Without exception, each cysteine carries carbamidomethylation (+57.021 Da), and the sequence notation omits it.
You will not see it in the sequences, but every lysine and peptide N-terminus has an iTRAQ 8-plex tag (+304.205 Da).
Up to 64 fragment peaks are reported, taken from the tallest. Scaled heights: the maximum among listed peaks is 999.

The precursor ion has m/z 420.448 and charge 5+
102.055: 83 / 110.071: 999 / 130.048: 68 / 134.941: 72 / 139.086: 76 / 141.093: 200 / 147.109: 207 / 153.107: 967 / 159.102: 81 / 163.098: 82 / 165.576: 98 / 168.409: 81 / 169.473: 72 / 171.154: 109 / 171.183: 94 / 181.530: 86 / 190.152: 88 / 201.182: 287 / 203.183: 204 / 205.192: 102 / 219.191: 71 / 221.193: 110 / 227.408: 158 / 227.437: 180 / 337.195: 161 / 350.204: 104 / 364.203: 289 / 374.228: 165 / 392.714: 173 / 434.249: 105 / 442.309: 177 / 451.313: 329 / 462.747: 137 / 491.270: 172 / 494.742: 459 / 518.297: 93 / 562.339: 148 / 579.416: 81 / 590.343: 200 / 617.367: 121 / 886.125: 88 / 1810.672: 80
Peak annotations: 451.313: y1, 442.309: y2++, 434.249: b1, 491.270: b2, 590.343: b3, 364.203: b4++, 392.714: b5++, 494.742: b7++, 562.339: a3, 102.055: immonium E, 110.071: immonium H
Top hit: EGVHGGM[Oxidation]INKK (confidence 99%)
Modified residues: oxidation on M7 | Elemental formula: C70[13C]21H156N25[15N]3O25S | Cleavages seen: 8 of 10 | Precursor neutral mass: 2097.204 Da | Residues the ladder does not order: G6-M7, I8-N9

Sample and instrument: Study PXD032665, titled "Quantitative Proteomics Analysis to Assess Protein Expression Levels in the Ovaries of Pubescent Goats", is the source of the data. The biological material was derived from Capra hircus. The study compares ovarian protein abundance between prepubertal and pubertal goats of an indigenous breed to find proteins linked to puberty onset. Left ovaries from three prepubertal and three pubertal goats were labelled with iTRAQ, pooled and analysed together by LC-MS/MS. Conditions of this sample: strain: Anhui white goat; material: ovary; itraq mix: prepubertal and pubertal ovaries. enzyme=trypsin. MS used: Q Exactive HF.